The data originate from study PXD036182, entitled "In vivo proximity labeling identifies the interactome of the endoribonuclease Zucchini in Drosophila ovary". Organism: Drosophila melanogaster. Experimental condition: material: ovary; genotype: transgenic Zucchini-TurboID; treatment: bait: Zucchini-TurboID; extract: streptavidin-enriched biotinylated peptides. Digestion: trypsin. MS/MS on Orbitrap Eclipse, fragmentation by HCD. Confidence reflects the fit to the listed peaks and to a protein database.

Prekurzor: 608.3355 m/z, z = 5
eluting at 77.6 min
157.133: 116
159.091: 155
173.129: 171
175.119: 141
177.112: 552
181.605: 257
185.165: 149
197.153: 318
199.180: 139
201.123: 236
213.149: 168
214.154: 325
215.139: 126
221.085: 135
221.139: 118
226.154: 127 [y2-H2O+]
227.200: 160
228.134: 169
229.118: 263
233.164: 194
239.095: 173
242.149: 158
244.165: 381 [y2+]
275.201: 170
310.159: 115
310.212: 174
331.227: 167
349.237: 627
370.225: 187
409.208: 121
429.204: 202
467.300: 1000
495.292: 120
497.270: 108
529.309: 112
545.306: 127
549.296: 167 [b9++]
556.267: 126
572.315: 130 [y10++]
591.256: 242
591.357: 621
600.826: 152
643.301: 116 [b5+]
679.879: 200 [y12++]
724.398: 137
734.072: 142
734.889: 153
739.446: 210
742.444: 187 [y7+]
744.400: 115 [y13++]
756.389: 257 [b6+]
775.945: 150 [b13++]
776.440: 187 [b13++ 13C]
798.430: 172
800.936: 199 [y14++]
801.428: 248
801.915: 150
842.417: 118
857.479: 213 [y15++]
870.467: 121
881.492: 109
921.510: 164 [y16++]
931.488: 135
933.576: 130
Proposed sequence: [Carbamidomethyl]-LDDKNLLVEVQLLESKTYHALSNLPK
Confidence: doubtful, 20%
Also possible: LDDK[Carbamidomethyl]NLLVEVQLLESKTYHALSNLPK (doubtful, 15%)
Precursor neutral mass: 3036.641 Da